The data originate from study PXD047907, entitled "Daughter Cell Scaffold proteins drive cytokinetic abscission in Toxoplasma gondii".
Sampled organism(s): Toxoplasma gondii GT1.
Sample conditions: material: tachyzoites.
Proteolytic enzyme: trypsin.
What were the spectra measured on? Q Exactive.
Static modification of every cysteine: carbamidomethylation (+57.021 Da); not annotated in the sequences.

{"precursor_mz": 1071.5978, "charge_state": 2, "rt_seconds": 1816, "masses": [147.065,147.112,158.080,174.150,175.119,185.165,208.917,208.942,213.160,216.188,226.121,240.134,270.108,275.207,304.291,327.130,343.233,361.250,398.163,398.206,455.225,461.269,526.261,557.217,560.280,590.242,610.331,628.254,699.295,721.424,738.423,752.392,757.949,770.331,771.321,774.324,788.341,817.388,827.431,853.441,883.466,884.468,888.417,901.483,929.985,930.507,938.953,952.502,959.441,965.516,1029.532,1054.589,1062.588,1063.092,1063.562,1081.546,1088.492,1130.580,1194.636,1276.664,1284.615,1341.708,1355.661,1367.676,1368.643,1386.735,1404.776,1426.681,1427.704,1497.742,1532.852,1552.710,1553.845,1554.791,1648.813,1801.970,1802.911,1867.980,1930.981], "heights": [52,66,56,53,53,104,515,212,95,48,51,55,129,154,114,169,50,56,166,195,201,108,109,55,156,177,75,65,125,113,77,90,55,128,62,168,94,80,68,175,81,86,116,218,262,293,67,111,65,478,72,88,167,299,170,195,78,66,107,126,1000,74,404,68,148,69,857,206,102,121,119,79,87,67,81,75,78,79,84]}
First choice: VIAGPGDKPLIEVTYQGEKK - 99%
Molecular formula: C97H160N24O30 | Theoretical neutral mass: 2141.1732 Da | Matched intensity: 37% | Organism: Toxoplasma gondii | Order not shown by the fragments: V1-I2, P5-D7, P9-L10, G17-E18
Matched peaks: 147.112 (y1); 275.207 (y2); 461.269 (y4); 752.392 (y6); 853.441 (y7); 952.502 (y8); 1081.546 (y9); 1194.636 (y10); 1404.776 (y12); 1532.852 (y13); 1801.970 (y16); 901.483 (y16^2+); 929.985 (y17^2+); 965.516 (y18^2+); 213.160 (b2); 738.423 (b8); 1553.845 (b15); 1867.980 (b18); 185.165 (a2); 1062.588 (parent-H2O^2+); 1063.092 (parent-NH3^2+); 270.108 (int. PGD); 327.130 (int. GPGD)